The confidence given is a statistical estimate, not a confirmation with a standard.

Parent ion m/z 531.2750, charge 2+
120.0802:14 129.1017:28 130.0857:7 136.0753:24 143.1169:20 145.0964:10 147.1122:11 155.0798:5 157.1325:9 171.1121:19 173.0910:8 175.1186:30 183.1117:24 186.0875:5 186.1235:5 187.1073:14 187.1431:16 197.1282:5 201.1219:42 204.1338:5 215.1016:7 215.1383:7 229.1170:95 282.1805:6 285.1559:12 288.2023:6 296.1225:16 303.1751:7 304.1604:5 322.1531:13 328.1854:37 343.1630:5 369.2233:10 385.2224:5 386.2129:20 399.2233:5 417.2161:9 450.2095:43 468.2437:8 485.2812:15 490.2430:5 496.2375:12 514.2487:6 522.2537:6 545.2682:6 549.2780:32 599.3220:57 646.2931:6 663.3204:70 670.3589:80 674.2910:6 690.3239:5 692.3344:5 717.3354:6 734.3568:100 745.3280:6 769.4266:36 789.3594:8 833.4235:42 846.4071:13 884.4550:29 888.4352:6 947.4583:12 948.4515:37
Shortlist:
  LDVANVQM[+15.9949]R (prob. 0.99)
PTMs: oxidation on M8
Elemental formula: C43H76N14O15S
Calculated mass: 1060.5335 Da
Precursor error: +1.8 ppm
Share of listed intensity explained: 73%
Backbone bonds with an ion: 8 of 8
Organism: Caenorhabditis elegans
Precursor neutral mass: 1060.535 Da
Ion assignments:
internal-VA-CO	143.1169
internal-VA	171.1121
y1+	175.1186
internal-AN	186.0875
internal-DV-CO	187.1073
a2+	201.1219
internal-DV	215.1016
b2+	229.1170
internal-VAN	285.1559
y2+	322.1531
b3+	328.1854
y3-CH4SO+	386.2129
b4+	399.2233
y7++	417.2161
y3+	450.2095
y4-CH4SO+	485.2812
b5-NH3+	496.2375
y4+	549.2780
y5-CH4SO+	599.3220
y5-NH3+	646.2931
y5+	663.3204
y6-CH4SO+	670.3589
y6-NH3+	717.3354
y6+	734.3568
y7-CH4SO+	769.4266
y7+	833.4235
y8-CH4SO+	884.4550
y8+	948.4515

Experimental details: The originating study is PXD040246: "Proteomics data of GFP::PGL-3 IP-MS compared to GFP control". Taxonomy: Caenorhabditis elegans. Sample details: material: embryos; treatment: heat stress (26 °C); extract: GFP-Trap immunoprecipitation. Digestion: trypsin. Fragmentation was carried out by HCD, with Orbitrap Exploris 480 as the instrument.